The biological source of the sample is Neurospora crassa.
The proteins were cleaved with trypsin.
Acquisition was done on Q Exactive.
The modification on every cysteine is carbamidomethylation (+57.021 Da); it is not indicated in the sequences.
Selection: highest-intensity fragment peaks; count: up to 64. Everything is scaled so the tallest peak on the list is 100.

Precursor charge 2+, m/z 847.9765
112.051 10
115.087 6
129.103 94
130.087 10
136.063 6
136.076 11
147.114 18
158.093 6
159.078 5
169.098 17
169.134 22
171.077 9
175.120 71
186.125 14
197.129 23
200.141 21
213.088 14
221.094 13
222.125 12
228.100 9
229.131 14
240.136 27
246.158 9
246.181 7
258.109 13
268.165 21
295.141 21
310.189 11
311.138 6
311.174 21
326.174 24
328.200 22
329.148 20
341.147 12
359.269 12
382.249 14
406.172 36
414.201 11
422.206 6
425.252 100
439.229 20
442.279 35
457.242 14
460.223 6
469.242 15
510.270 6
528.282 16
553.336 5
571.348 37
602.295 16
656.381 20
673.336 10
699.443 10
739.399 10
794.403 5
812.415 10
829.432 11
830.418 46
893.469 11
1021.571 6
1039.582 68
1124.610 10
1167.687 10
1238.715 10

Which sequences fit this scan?
AKQEAKPNEKPDLVK (very high, 99%)

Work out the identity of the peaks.
- y(1)-H2O, 129.103
- y(1)-NH3, 130.087
- y(1), 147.114
- b(2), 200.141
- y(2), 246.181
- b(3)-H2O, 310.189
- int. QEA-H2O, 311.138
- b(3)-NH3, 311.174
- int. PDL, 326.174
- b(3), 328.200
- int. QEA, 329.148
- int. PNE, 341.147
- y(3), 359.269
- b(4)-H2O, 439.229
- b(4), 457.242
- int. KPNE, 469.242
- b(5)-H2O, 510.270
- b(5), 528.282
- y(5)-H2O, 553.336
- y(5), 571.348
- b(6), 656.381
- y(6), 699.443
- y(13)-H2O^2, 739.399
- y(9)-H2O, 1021.571
- y(9), 1039.582
- b(10), 1124.610
- y(10), 1167.687
- y(11), 1238.715

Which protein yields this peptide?
Ribosomal protein S12 (NCU00971, Q7SGF1), residues 70 to 84.